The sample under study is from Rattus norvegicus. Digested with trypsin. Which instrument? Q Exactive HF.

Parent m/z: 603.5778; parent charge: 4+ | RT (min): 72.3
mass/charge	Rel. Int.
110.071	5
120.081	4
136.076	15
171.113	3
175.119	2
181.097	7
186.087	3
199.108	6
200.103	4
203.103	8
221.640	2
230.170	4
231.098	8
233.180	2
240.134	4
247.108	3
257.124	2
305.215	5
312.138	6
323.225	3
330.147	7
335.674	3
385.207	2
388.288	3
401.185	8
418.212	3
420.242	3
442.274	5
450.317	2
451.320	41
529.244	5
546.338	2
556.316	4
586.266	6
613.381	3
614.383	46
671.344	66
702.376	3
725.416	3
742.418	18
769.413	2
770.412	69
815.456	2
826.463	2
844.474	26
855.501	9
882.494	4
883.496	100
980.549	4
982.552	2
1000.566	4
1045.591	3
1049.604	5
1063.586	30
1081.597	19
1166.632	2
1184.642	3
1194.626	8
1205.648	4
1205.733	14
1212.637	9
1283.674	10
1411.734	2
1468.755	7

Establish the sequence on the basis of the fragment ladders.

Neutral mass 2410.282 Da (precursor m/z 603.5778, 4+).

Starting from water plus a proton (19.018), the y series reads from the C-terminus:
y1 451.320: +432.302 = K(+304.21)
y2 614.383: +163.063 = Y
y4 844.474: +230.091 = maybe E + T, or M + V; order not shown
y ion 1000.566: +156.092 = maybe R, or G + V; order not shown
How far from the last y ion to MH+? 1410.72 = a gap (residues unknown)

b ladder, starting at 1.007 for a proton, read from the N-terminus:
b1 442.274: +441.267 = H with the terminal +304.21
b2 556.316: +114.042 = N
b3 671.344: +115.028 = D
b4 770.412: +99.068 = V
b5 883.496: +113.084 = L/I
b6 980.549: +97.053 = P
b7 1081.597: +101.048 = T
b8 1212.637: +131.040 = M
b9 1283.674: +71.037 = A
b10 1411.734: +128.060 = Q
b11 1468.755: +57.021 = G

The complement of y 844.474 lies 99.07 from b 1468.755: V

What the steps support is [TMTpro]-HNDVLPTMAQGV<230.091>YK[TMTpro]; they leave the rest open. Any L could be I.

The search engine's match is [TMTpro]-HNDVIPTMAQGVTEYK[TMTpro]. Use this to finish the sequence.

- TE: calculated 230.090, observed 230.091
Calculated mass 2410.281 Da; observed 2410.282 Da.

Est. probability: 99%
Fragment matches: {"immonium H": 110.07, "immonium Y": 136.08, "internal PT-CO": 171.11, "internal PT-H2O": 181.10, "internal QG": 186.09, "internal PT": 199.11, "internal AQ": 200.10, "internal TE-CO": 203.10, "b1^2": 221.64, "internal TE": 231.10, "internal AQG": 257.12, "tag ion": 305.22, "internal PTM-H2O": 312.14, "internal PTM": 330.15, "internal PTMA": 401.19, "b1": 442.27, "y1": 451.32, "internal PTMAQ": 529.24, "b2": 556.32, "internal PTMAQG": 586.27, "y2": 614.38, "b3": 671.34, "y3-H2O": 725.42, "a4": 742.42, "b4": 770.41, "y4-H2O": 826.46, "y4": 844.47, "a5": 855.50, "b5": 883.50, "b6": 980.55, "y6-H2O": 982.55, "y6": 1000.57, "b7-H2O": 1063.59, "b7": 1081.60, "a8": 1184.64, "b8-H2O": 1194.63, "b8": 1212.64, "b9": 1283.67, "b10": 1411.73, "b11": 1468.76}